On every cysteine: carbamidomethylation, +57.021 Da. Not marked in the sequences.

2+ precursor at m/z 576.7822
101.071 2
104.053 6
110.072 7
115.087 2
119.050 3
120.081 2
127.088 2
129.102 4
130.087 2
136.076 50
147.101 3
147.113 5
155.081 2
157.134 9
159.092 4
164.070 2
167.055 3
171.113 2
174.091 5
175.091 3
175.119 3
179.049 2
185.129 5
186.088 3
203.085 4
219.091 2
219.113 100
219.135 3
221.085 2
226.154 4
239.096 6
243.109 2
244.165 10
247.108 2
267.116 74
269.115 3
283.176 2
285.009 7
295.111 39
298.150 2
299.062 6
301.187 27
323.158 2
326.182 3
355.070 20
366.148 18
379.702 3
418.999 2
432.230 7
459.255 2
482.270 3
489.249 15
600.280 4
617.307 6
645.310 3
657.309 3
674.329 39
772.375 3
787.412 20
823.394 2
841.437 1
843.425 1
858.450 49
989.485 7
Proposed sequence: YMALGQGMGPK [99%]
Monoisotopic mass: 1151.5467 Da
Cleavages seen: 10 of 10
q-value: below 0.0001
Observed mass: 1151.550 Da
Ions assigned:
- a2, 267.116
- Y immonium, 136.076
- y9, 858.450
- y7, 674.329
- b2, 295.111
- y3, 301.187
- y8, 787.412
- b3, 366.148
- y5, 489.249
- y2, 244.165
- int AL-CO, 157.134
- y4, 432.230
- y10, 989.485
- y6, 617.307
- M immonium, 104.053
- y1, 147.113
- int AL, 185.129
- y1-H2O, 129.102
- y6-NH3, 600.280
- int MA, 203.085
- y2-H2O, 226.154
- int MA-CO, 175.091
- int GQ, 186.088
- y3-H2O, 283.176
- y1-NH3, 130.087
- int LG, 171.113
- int GQG, 243.109
- int GP, 155.081
- int GP-CO, 127.088
- Q immonium, 101.071

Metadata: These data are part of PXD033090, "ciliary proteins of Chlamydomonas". The sample was taken from Chlamydomonas reinhardtii. Experimental condition: strain: 21gr (CC-1690, mt+); genotype: wild type; material: cilia. Digestion of the proteins employed trypsin. Mass spectrometer Q Exactive HF, fragmentation HCD.